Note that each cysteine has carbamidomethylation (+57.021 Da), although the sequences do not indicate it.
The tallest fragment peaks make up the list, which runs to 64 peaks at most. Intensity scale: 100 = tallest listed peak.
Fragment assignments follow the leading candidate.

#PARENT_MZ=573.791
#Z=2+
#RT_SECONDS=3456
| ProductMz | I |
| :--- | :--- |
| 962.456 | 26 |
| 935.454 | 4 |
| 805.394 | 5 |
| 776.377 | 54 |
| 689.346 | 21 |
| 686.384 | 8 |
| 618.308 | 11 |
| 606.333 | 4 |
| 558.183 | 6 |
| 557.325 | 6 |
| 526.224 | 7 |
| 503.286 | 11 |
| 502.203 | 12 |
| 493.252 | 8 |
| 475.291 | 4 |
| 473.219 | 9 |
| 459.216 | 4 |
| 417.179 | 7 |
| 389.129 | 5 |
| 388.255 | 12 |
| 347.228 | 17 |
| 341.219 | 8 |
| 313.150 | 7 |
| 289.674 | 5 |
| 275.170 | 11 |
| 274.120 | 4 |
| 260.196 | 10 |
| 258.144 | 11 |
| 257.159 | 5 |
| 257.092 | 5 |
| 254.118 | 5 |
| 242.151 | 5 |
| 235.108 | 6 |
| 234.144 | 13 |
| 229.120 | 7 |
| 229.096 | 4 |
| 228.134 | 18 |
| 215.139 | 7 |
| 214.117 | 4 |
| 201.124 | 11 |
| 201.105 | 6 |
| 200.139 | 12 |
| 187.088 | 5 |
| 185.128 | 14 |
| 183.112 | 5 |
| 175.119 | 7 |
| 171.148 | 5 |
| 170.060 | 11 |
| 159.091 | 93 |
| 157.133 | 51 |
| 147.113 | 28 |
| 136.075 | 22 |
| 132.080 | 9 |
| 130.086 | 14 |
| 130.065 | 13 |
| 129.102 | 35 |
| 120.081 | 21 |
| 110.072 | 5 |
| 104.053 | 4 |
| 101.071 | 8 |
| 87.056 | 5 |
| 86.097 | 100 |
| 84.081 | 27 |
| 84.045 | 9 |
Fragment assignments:
ion	m/z
y1	147.113
y2	275.170
y3	388.255
y4	503.286
y5	618.308
y6	689.346
y7	776.377
y8	962.456
b2	185.128
y1-H2O	129.102
y1-NH3	130.086
y2-H2O	257.159
y2-NH3	258.144
y8-NH3²⁺	473.219
a2	157.133
int DL-CO	201.124
int DL	229.120
int LQ	242.151
int WS	274.120
int SADD	389.129
Q-NH3 immonium	84.045
K-NH3 immonium	84.081
L/I immonium	86.097
Q immonium	101.071
W immonium	159.091
Assignment: ALWSADDLQK
How sure: 99%
Molecular formula: C51H79N13O17
Calculated monoisotopic mass: 1145.5717 Da
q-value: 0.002
Species: Segatella baroniae
Neutral mass: 1145.567 Da
Specificity: one end was not made by the enzyme
Order not shown by the fragments: A1-L2

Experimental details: Organism(s): Segatella baroniae B14. Sample conditions: strain: B14; material: cells; medium: M2-B. The peptides come from proteins digested with trypsin. Setup: Q Exactive HF, HCD.